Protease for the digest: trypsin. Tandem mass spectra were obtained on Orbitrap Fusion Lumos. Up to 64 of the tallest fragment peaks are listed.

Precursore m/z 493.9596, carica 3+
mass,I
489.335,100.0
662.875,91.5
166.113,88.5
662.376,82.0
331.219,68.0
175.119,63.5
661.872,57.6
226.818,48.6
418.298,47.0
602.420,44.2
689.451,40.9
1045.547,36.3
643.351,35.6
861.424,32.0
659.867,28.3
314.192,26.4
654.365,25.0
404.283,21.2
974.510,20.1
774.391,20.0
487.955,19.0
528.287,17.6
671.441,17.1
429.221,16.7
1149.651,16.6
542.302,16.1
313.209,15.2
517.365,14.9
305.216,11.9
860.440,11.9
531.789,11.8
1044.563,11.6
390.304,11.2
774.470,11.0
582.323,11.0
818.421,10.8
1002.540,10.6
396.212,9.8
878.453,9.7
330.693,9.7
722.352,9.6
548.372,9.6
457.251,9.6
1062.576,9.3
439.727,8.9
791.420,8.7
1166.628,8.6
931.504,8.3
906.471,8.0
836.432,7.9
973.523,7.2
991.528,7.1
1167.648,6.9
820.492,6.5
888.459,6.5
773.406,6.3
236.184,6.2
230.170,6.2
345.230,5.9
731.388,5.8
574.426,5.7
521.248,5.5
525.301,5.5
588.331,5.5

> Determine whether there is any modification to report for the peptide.
Yes, it is modified: a TMTpro tag on the N-terminus.

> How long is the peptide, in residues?
10 residues long.

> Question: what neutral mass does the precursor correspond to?
With 1.00728 as the proton mass, (m/z − 1.00728) × 3 = 1478.857 Da.

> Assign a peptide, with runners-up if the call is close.
1. [+304.2071]-LALSMTIDRR, probability 99%

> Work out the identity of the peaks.
y2^2+ (166.113); y1 (175.119); intact tag (305.216); y2-H2O (313.209); y2-NH3 (314.192); y5^2+ (330.693); y2 (331.219); a1 (390.304); y6^2+ (396.212); b1 (418.298); y3-NH3 (429.221); y7^2+ (439.727); precursor-H2O^3+ (487.955); b2 (489.335); y9^2+ (531.789); y4-NH3 (542.302); a3 (574.426); b3 (602.420); y5-NH3 (643.351); b4-H2O (671.441); b4 (689.451); y6-H2O (773.406); y6-NH3 (774.391); y6 (791.420); b5 (820.492); y7-H2O (860.440); y7-NH3 (861.424); y7 (878.453); y8-H2O (973.523); y8-NH3 (974.510); y8 (991.528); y9-H2O (1044.563); y9-NH3 (1045.547); y9 (1062.576); b8 (1149.651)

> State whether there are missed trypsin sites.
Missed sites: 1, after R9.

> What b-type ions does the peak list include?
b1, b2, b3, b4, b5 and b8.